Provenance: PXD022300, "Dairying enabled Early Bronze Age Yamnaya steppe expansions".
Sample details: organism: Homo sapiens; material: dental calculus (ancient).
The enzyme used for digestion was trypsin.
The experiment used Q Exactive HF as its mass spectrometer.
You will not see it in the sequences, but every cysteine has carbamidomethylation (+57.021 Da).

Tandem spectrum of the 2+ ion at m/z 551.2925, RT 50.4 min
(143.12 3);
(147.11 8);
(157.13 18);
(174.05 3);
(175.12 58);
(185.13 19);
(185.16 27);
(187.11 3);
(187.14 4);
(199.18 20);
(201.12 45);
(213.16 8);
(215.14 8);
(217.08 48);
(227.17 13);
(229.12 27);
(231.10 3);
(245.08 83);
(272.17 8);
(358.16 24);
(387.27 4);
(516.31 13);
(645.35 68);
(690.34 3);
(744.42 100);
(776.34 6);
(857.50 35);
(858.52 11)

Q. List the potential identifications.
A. {"DEIVEELVR": 0.99}

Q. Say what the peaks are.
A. 175.12 (y1); 185.16 (internal IV-CO); 201.12 (internal VE-CO); 213.16 (internal IV); 217.08 (a2); 229.12 (internal VE); 245.08 (b2); 358.16 (b3); 387.27 (y3); 516.31 (y4); 645.35 (y5); 744.42 (y6); 857.50 (y7)